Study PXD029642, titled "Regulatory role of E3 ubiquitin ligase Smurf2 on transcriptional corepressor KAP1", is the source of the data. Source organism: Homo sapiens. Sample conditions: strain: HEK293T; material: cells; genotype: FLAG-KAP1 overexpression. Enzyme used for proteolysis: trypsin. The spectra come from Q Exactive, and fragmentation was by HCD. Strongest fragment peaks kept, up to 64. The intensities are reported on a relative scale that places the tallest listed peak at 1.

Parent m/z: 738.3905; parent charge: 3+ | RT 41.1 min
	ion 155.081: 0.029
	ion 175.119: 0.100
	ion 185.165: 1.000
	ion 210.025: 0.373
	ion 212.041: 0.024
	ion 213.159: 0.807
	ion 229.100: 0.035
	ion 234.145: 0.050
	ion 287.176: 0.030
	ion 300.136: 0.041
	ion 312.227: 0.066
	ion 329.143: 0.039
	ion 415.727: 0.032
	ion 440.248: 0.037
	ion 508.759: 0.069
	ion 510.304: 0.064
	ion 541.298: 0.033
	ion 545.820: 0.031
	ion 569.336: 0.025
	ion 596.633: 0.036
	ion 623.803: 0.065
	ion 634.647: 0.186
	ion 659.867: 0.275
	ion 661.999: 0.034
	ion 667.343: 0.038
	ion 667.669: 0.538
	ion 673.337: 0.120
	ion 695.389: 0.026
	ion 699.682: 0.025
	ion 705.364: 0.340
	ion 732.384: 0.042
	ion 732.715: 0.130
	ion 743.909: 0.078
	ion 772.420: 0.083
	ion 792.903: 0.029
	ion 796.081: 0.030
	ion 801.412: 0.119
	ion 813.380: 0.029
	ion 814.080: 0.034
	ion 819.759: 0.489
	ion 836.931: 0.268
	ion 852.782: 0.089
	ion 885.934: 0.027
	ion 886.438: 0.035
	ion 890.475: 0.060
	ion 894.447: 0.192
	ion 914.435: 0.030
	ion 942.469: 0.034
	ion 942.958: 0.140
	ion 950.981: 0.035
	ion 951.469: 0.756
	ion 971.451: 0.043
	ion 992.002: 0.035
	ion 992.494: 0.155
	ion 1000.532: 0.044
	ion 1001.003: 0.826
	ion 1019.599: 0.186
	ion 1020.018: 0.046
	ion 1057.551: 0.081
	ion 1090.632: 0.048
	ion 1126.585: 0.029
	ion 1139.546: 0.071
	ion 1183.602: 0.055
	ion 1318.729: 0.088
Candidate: VLVNDAQKVTEGQ[Deamidated]QERLER
Confidence: 75%
Other candidates: VLVNDAQKVTEGQQ[Deamidated]ERLER 20%
From protein: Transcription intermediary factor 1-beta (TRIM28, Q13263)
Residues: 312-330
Protein's organism: Homo sapiens
Measured neutral mass: 2212.150 Da
Annotation, assuming the first: {"a2": 185.165, "y17++": 1001.003, "b2": 213.159, "y16++": 951.469, "y17+++": 667.669, "y18+++": 705.364, "y14++": 836.931, "y15++": 894.447, "y16+++": 634.647, "y17-NH3++": 992.494, "y16-NH3++": 942.958, "prec-NH3+++": 732.715, "y11++": 673.337, "y13++": 801.412, "y1": 175.119, "y18++": 1057.551, "y8++": 508.759, "b3": 312.227, "y10++": 623.803, "b18++": 1020.018, "prec-H2O+++": 732.384, "int VND": 329.143, "y15-NH3++ M+1": 886.438, "y17-H2O++": 992.002, "y7-NH3": 942.469, "b5": 541.298, "y6++": 415.727, "y4++": 287.176, "y13-NH3++": 792.903, "y15-NH3++": 885.934}